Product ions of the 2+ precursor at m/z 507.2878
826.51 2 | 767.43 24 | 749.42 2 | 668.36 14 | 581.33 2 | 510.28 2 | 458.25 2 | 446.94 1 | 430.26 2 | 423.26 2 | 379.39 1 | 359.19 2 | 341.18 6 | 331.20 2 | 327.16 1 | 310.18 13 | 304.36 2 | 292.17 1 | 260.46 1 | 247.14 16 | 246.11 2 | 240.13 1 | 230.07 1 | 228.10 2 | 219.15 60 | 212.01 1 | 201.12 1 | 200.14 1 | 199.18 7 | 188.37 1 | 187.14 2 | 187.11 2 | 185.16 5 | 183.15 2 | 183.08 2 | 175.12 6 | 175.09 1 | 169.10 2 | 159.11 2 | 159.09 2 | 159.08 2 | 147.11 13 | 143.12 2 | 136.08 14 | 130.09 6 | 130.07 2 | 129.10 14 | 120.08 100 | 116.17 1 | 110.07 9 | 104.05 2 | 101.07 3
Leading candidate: FVVSASLYK (confidence 0.99)
Elemental formula: C49H76N10O13
Theoretical neutral mass: 1012.5593 Da
Backbone bonds with an ion: 6 of 8
Protein: GS catalytic domain-containing protein (PCOR1329_LOCUS14137, A0ABN9QTQ1)
Position in protein: 294-302
Observed mass: 1012.561 Da
Termini: one end was not made by the enzyme
Order not shown by the fragments: F1-V2, A5-S6
Explained peaks:
m/z 120.08: F immonium
m/z 219.15: a2
m/z 767.43: y7
m/z 247.14: b2
m/z 136.08: Y immonium
m/z 129.10: y1-H2O
m/z 668.36: y6
m/z 310.18: y2
m/z 147.11: y1
m/z 130.09: y1-NH3
m/z 423.26: y3
m/z 581.33: y5
m/z 169.10: int VS-H2O
m/z 246.11: int SAS
m/z 187.11: int VS
m/z 228.10: int SAS-H2O
m/z 749.42: y7-H2O
m/z 159.08: int SA
m/z 159.11: int VS-CO
m/z 201.12: int SL
m/z 292.17: y2-H2O

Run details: The sample is from Prorocentrum donghaiense. Experimental condition: material: cells (field phytoplankton); setting: coastal sea, dinoflagellate bloom area; extract: tryptic peptides, high-pH reversed-phase fraction. Enzyme: trypsin. MS/MS on Q Exactive HF, fragmentation by HCD.